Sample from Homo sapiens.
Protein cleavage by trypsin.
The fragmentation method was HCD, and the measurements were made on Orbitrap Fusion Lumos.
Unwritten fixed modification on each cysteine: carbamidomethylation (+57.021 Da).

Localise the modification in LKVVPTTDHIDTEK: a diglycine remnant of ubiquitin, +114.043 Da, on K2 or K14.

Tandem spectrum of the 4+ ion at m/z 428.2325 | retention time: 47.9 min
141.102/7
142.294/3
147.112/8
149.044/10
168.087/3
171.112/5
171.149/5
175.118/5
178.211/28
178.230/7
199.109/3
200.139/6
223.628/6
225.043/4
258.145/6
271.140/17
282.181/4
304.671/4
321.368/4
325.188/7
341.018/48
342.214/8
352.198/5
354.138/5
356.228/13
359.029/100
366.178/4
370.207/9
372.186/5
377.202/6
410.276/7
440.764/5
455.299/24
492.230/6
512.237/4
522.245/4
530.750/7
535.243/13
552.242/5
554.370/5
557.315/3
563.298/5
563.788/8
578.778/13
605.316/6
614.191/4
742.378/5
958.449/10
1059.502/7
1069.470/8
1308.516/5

b2 at 356.228, b3 at 455.299 and y10^2 at 578.778 will fit K2 but will not fit K14. With the modification at K2, the peptide reads LK(+114.04)VVPTTDHIDTEK.

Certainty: 0.99
Ion assignments: 147.112 y1; 377.202 y3; 492.230 y4; 605.316 y5; 742.378 y6; 958.449 y8; 1059.502 y9; 578.778 y10^2; 356.228 b2; 455.299 b3; 554.370 b4; 258.145 y2-H2O; 354.138 int(TDH); 366.178 int(DHI); 552.242 int(PTTDH)